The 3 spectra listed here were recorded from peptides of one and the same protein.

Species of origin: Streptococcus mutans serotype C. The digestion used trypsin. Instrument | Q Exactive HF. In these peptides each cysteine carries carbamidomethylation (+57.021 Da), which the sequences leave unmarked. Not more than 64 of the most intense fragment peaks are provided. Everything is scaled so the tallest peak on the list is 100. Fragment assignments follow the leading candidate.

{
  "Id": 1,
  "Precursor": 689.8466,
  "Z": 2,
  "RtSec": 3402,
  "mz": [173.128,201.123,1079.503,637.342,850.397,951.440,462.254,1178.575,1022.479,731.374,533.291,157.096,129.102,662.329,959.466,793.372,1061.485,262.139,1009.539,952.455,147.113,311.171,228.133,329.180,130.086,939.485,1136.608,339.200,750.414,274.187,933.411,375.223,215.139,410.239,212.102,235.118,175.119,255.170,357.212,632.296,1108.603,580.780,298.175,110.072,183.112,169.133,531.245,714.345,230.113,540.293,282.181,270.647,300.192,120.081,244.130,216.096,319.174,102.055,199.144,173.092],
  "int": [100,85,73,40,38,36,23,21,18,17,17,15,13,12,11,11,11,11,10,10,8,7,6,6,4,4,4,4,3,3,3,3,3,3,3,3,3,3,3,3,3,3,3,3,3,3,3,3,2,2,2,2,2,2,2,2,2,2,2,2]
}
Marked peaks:
173.128,a2
201.123,b2
1079.503,y11
850.397,y8
951.440,y9
462.254,y4
1178.575,y12
1022.479,y10
533.291,y5
157.096,internal VG
129.102,y1-18
662.329,y6
793.372,y7
1061.485,y11-18
262.139,y2
147.113,y1
228.133,internal VGA
329.180,internal VGAT
130.086,y1-17
339.200,b4-18
375.223,y3
410.239,b5-18
212.102,internal GAT-18
357.212,b4
580.780,y12-18^2
183.112,b2-18
531.245,y11-18^2
230.113,internal GAT
282.181,b3-18
300.192,b3
244.130,y2-18
102.055,imm(E)
173.092,internal AT
Suggested sequence: SLVGATGMEASLDK [99%]
Probably co-isolated: KNM[+15.9949]IEVPMVGTTIPHEVR [z=3] - y1 175.119, y2 274.187, y5 637.342, b6 731.374, b8 959.466, y9 1009.539, y10 1108.603

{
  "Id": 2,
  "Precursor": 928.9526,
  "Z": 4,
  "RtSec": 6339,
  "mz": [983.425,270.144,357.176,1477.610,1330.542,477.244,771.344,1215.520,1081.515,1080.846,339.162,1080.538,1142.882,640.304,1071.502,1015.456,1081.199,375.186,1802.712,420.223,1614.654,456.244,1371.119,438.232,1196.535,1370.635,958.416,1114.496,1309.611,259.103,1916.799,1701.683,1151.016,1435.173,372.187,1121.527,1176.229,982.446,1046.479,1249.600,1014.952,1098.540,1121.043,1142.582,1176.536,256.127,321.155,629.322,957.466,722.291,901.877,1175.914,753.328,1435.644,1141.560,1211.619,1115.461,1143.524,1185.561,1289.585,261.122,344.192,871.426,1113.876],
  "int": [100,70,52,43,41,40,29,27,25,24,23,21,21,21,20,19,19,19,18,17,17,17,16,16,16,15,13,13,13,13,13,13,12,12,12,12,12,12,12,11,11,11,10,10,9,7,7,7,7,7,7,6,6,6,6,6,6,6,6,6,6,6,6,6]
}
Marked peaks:
983.425,y8
270.144,b3-18
357.176,b4-18
1477.610,y12
1330.542,y11
477.244,y4
771.344,y6
1215.520,y10
640.304,y5
1071.502,y18^2
1015.456,y17^2 isotope
375.186,b4
420.223,y3
1614.654,y13
456.244,b5-18
1370.635,y23^2
958.416,y16^2
259.103,internal GSN
1701.683,y14
372.187,internal KEN
1014.952,y17^2
1098.540,b30^3
1121.043,y19^2
1176.536,y20-17^2
901.877,y15^2
753.328,y6-18
Suggested sequence: TSVSVGSNLKENQQVLLLTSHFDTMPDMYGWSK [99%]

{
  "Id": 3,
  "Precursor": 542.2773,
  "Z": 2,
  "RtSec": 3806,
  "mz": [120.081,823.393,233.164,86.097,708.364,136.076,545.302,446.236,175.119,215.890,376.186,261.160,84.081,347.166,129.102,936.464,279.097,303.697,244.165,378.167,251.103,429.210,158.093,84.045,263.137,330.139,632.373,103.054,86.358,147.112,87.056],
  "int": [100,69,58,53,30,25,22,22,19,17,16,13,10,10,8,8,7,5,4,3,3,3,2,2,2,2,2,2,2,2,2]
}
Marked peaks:
120.081,imm(F)
823.393,y7
233.164,a2
86.097,imm(L/I)
708.364,y6
136.076,imm(Y)
545.302,y5
446.236,y4
175.119,y1
376.186,b3
261.160,b2
347.166,y3
936.464,y8
279.097,internal DY
378.167,internal DYV
251.103,internal DY-28
429.210,y4-17
158.093,y1-17
263.137,internal YV
330.139,y3-17
Suggested sequence: FLDYVVGDR [99%]

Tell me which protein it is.
Penicillin-binding protein PBP2X (pbp2x, A0AAX1K0V7).

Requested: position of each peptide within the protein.
FLDYVVGDR (8-16), SLVGATGMEASLDK (213-226), TSVSVGSNLKENQQVLLLTSHFDTMPDMYGWSK (670-702).

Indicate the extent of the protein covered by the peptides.
They account for 56 of the protein's 749 residues (7%).